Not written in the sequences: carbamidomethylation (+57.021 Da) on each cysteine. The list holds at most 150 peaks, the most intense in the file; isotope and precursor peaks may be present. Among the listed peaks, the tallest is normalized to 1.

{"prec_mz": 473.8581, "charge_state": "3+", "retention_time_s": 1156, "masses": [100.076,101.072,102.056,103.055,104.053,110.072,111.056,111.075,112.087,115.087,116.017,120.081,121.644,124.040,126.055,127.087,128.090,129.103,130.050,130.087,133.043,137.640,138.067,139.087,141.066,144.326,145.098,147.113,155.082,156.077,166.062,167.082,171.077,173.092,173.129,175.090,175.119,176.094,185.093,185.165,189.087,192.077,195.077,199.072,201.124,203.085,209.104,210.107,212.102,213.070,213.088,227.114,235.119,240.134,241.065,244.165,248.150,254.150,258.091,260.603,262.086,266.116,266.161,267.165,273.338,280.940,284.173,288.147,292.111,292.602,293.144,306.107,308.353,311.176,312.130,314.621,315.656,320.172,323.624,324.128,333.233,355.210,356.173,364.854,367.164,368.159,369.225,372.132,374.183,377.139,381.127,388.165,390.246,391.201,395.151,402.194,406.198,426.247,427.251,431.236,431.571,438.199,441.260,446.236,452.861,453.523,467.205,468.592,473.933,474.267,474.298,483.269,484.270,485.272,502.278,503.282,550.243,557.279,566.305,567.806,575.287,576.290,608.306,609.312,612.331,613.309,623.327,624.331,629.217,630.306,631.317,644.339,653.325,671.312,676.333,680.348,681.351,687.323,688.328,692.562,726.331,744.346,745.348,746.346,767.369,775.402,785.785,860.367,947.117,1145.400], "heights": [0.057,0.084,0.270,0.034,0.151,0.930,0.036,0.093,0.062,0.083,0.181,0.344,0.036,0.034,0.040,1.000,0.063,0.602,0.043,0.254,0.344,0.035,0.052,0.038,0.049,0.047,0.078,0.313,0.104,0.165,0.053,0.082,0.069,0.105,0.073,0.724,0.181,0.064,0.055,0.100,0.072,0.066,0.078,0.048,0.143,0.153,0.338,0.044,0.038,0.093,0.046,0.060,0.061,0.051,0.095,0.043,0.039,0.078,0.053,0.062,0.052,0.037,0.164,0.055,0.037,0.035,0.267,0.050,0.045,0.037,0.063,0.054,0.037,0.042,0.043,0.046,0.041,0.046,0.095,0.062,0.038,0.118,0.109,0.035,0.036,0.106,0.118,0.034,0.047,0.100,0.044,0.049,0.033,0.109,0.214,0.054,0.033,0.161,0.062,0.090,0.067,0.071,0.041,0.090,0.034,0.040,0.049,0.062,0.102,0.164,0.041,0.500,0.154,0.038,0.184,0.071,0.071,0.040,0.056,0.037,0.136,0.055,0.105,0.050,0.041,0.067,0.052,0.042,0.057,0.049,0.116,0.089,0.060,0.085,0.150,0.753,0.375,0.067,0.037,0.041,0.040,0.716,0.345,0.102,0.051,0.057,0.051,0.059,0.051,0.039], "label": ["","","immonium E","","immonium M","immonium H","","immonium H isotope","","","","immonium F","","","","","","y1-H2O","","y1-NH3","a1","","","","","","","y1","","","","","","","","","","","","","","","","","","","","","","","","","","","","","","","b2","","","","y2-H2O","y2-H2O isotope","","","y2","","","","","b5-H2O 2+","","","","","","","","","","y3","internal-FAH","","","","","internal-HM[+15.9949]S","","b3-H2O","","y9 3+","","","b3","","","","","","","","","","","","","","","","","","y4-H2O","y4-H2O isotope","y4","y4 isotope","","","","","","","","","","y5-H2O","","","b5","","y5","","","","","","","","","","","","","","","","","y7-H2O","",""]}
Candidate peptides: {"CPHM[+15.9949]SCEFAHK": "99%"}
Modified residues: oxidation on M4
Calculated monoisotopic mass: 1418.5530 Da
Share of listed intensity explained: 30%
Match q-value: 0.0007
Neutral mass: 1418.552 Da
Residues whose order the peaks leave open: C1-P2, M4-S5

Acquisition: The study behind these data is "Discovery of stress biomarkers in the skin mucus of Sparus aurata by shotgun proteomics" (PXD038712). organism=Sparus aurata. Experimental condition: material: skin mucus; treatment: hypoxia. The peptides result from digestion with trypsin. Spectra from Q Exactive.